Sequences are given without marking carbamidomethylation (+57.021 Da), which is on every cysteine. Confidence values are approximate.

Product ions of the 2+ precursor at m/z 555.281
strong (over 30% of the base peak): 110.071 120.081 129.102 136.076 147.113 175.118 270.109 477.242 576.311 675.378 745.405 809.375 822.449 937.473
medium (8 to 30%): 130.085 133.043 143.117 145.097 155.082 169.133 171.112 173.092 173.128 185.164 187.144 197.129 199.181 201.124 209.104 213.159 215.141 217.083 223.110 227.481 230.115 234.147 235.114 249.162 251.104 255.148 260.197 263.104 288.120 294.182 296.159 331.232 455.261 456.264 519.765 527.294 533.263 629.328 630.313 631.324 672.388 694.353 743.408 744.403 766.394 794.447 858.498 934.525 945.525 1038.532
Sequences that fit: not identified
Precursor neutral mass: 1108.547 Da

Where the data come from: Derived from Bos taurus. Sample conditions: strain: Holstein; material: rumen epithelium. Digestion enzyme: trypsin. The measurements used Q Exactive HF as the mass spectrometer and HCD for fragmentation.